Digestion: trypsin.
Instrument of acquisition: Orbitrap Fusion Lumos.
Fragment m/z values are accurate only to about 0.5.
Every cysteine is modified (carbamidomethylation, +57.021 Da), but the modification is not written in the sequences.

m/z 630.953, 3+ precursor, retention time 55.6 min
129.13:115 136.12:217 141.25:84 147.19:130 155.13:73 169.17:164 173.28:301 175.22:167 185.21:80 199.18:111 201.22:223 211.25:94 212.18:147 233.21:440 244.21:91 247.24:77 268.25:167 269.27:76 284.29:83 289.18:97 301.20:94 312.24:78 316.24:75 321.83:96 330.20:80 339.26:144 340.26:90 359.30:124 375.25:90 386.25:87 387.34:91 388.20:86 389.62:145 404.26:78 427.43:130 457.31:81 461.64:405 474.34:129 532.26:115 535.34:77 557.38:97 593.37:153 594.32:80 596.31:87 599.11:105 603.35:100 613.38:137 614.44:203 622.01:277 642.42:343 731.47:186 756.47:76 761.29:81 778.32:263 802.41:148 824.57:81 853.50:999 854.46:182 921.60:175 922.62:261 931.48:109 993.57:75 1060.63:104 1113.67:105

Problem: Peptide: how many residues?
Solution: A total of 16 residues.

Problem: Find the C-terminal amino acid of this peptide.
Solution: It is arginine (R).

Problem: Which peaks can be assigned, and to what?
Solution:
y1 +R 175.22
y3 +IA 359.30
y4 +D 474.34
y6 +PA 642.42
y6++ 321.83
y7 +N 756.47
y8 +P 853.50
y8++ 427.43
y10 +PY 1113.67
y10++ 557.38
y14++ 824.57
b2 +NE 244.21
b3 +C 404.26
b4 +Q 532.26
b5++ +V 316.24
b6 +M[Oxidation] 778.32
y4-NH3 457.31
b3-H2O 386.25
b5-H2O 613.38
b6-NH3 761.29
a5 603.35
imm(Y) 136.12
y8 isotope 854.46

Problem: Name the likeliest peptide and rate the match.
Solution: NECQVM[Oxidation]PYPNPADIAR
Confidence: 0.99

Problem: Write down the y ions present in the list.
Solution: y1, y3, y4, y6, y7, y8, y10 and y14.

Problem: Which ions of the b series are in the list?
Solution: b2, b3, b4, b5 and b6.